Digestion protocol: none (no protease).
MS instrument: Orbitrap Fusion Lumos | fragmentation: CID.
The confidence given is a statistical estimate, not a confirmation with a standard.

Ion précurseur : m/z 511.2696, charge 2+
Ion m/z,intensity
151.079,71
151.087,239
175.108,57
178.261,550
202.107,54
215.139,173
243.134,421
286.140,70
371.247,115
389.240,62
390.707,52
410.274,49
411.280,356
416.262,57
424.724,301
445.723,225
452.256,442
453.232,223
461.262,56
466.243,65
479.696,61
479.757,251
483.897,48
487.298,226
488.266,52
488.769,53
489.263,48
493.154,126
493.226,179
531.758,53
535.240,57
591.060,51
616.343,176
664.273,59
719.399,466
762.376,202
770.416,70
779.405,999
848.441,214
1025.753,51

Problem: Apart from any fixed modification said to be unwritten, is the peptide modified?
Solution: The answer is no.

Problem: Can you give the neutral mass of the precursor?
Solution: It is 1020.525 Da, since (m/z − 1.00728) × 2 gives that value.

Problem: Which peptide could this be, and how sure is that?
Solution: LEYEARQI - 99%

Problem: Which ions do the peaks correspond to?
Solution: a2 (215.14), b2 (243.13), y3 (416.26), b7++ (445.72), y4 (487.30), b4 (535.24), y5 (616.34), b6 (762.38), y6 (779.41)